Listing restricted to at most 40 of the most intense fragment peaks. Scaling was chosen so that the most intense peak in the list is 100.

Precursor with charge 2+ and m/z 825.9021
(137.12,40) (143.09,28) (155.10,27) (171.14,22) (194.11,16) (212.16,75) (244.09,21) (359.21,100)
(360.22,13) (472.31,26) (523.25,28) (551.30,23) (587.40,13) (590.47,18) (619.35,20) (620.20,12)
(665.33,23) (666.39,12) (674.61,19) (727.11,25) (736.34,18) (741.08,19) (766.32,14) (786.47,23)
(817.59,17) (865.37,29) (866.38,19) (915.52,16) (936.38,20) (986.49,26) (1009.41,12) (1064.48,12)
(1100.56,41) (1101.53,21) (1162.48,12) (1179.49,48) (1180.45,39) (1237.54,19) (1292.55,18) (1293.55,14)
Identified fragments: y1-H2O = 137.12, a2 = 143.09, y1 = 155.10, b2 = 171.14, y2-H2O = 194.11, y2 = 212.16, y3 = 359.21, y3 isotope = 360.22, y4 = 472.31, a5 = 523.25, b5 = 551.30, y5 = 587.40, b11^2+ = 590.47, y11^2+ = 619.35, b6 = 665.33, b6 isotope = 666.39, b7 = 736.34, y13^2+ = 741.08, y7 = 786.47, b8 = 865.37, b8 isotope = 866.38, y8 = 915.52, b9 = 936.38, y9 = 986.49, b10 = 1064.48, y10 = 1100.56, y10 isotope = 1101.53, b11-NH3 = 1162.48, b11 = 1179.49, b11 isotope = 1180.45, y11 = 1237.54, b12 = 1292.55, b12 isotope = 1293.55
Proposed sequence: AVDQHNAEAQDIFGK(+8.01)
How sure: almost certain
Formula: C64[13C]6H107N19[15N]2O25
Calculated monoisotopic mass: 1649.7889 Da
Error: +0.5 ppm
Intensity explained: 88%
Cleavages seen: 12 of 14
Organism: Homo sapiens
Order taken from the database: A1-V2, D3-Q4

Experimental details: Source organism: Homo sapiens. The measurements were made on Orbitrap Fusion. Fragment m/z values are accurate only to about 0.5.